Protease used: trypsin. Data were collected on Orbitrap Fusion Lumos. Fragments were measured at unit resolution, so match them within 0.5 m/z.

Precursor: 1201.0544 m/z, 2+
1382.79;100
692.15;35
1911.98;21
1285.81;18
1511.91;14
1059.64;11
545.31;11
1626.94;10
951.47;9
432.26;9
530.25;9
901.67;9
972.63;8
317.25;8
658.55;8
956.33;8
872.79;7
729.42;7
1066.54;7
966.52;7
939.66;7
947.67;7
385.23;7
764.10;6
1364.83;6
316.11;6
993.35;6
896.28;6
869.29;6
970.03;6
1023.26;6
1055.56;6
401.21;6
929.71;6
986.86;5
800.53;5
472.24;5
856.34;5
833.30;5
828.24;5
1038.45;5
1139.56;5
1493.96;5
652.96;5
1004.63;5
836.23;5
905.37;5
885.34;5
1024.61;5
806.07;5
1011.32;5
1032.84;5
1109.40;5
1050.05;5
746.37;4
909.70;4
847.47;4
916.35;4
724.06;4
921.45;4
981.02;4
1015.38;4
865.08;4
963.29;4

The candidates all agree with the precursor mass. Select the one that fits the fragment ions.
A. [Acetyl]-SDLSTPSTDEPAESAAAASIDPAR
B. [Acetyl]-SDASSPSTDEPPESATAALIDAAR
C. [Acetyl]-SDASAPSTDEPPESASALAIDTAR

Best fit: B

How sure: 99%
Annotation: 316.11 [b3], 317.25 [y3], 385.23 [b4-18], 432.26 [y4], 472.24 [b5-18], 545.31 [y5], 658.55 [y6], 692.15 [y14(2+)], 729.42 [y7], 800.53 [y8], 901.67 [y9], 972.63 [y10], 1059.64 [y11], 1285.81 [y13], 1364.83 [y14-18], 1382.79 [y14], 1493.96 [y15-18], 1511.91 [y15], 1626.94 [y16], 1911.98 [y19]